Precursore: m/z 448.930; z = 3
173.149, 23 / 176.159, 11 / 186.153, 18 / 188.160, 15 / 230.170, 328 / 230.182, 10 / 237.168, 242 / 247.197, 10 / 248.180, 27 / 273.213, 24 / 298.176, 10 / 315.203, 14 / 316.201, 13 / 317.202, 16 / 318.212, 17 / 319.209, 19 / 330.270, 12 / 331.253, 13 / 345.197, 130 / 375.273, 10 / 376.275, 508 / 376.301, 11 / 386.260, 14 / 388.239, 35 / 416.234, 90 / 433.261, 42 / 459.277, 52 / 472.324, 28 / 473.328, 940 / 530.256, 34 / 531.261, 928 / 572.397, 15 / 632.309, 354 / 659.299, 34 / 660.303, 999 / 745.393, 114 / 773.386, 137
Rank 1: [TMT6plex]-DADEIVPK[TMT6plex], very high, 99%
PTMs: a TMT 6/10/11-plex tag on the N-terminus and a TMT 6/10/11-plex tag on K8 | Monoisotopic mass: 1343.7702 Da | Intensity explained: 91% | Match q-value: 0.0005 | Measured neutral mass: 1343.768 Da | Order not fixed by the main ion series: none
Marked peaks: 230.170 = cleaved tag, 237.168 = y2 2+, 317.202 = a1, 345.197 = b1, 376.275 = y1, 388.239 = a2, 416.234 = b2, 473.328 = y2, 531.261 = b3, 572.397 = y3, 632.309 = a4, 660.303 = b4, 745.393 = a5, 773.386 = b5

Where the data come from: The sample material stems from Lathyrus oleraceus subsp. oleraceus. Sample details: material: seed protein isolate. Enzymatic digestion was performed using trypsin. Which instrument and fragmentation? Q Exactive and HCD.